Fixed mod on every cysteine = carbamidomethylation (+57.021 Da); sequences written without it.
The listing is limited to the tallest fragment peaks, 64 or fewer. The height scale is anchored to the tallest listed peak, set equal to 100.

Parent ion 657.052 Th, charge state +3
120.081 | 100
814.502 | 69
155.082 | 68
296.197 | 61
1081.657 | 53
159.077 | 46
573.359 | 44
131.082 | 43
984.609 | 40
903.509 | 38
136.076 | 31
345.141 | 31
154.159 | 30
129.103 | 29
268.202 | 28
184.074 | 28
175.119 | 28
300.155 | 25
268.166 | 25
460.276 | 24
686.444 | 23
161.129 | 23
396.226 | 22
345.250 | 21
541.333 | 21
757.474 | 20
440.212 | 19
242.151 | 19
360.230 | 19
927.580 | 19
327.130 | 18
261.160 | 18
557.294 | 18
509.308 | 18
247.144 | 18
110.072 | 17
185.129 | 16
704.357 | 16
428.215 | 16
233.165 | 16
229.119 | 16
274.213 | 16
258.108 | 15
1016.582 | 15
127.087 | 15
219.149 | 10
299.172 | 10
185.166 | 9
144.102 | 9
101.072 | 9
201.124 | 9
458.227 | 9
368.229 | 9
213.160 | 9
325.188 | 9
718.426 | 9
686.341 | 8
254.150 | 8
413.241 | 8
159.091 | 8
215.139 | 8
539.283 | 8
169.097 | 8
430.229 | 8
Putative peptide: no reliable match

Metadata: The biological source of the sample is Neurospora crassa. Sample details: strain: FGSC 2489; genotype: wild type; medium: Vogel's salts, pre-grown on 2% sucrose; treatment: D-galacturonic acid + L-rhamnose; dose: 1 mM each; time: 2 minute. The proteins were cleaved with trypsin. The spectra were recorded on Q Exactive.